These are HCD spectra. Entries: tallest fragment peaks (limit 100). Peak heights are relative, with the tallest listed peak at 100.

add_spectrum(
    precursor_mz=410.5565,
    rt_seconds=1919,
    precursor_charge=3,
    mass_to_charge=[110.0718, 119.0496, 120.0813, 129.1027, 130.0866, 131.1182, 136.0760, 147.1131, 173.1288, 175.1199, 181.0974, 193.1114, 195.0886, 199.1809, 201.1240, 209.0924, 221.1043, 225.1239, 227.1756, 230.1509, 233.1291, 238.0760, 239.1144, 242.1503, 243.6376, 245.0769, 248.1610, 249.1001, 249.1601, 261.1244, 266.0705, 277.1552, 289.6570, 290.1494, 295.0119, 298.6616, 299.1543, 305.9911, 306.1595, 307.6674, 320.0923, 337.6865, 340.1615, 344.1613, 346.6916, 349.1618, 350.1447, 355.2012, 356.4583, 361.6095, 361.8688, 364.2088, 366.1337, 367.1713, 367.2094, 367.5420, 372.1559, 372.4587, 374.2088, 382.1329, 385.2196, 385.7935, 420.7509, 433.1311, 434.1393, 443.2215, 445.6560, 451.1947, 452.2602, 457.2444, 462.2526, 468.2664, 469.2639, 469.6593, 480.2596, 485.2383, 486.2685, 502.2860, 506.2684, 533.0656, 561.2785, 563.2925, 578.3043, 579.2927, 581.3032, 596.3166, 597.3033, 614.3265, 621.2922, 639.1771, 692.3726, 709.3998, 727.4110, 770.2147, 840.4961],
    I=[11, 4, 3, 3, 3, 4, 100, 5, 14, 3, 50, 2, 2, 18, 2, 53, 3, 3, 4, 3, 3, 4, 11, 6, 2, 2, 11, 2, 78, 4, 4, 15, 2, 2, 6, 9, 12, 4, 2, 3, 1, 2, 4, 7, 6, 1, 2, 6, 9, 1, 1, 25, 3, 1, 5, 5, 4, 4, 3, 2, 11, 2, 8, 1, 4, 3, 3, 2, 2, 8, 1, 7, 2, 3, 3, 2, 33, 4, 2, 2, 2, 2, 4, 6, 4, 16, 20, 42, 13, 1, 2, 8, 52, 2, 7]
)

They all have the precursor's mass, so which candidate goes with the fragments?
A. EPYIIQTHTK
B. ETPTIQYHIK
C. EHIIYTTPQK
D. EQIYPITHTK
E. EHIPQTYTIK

A, i.e. EPYIIQTHTK.

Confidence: very high, 99%
Peak annotations:
m/z 136.0760: immonium Y
m/z 249.1601: internal-YI-CO
m/z 209.0924: b2-H2O
m/z 727.4110: y6
m/z 614.3265: y5
m/z 486.2685: y4
m/z 364.2088: y6++
m/z 597.3033: y5-NH3
m/z 199.1809: internal-II-CO
m/z 596.3166: y5-H2O
m/z 277.1552: internal-YI
m/z 299.1543: y5-NH3++
m/z 110.0718: immonium H
m/z 248.1610: y2
m/z 385.2196: y3
m/z 239.1144: internal-TH
m/z 298.6616: y5-H2O++
m/z 709.3998: y6-H2O
m/z 420.7509: y7++
m/z 840.4961: y7
m/z 355.2012: y6-H2O++
m/z 242.1503: internal-IQ
m/z 147.1131: y1
m/z 367.5420: y9+++
m/z 367.2094: y3-H2O
m/z 372.1559: b3-H2O
m/z 340.1615: internal-THT
m/z 227.1756: internal-II
m/z 502.2860: y8++
m/z 261.1244: internal-PY
m/z 129.1027: y1-H2O
m/z 307.6674: y5++
m/z 130.0866: y1-NH3
m/z 233.1291: internal-PY-CO
m/z 480.2596: internal-IQTH
m/z 221.1043: internal-TH-H2O
m/z 230.1509: y2-H2O
m/z 374.2088: internal-PYI
m/z 485.2383: b4-H2O
m/z 193.1114: y3++
m/z 243.6376: y4++
m/z 349.1618: internal-QTH-H2O
m/z 367.1713: internal-QTH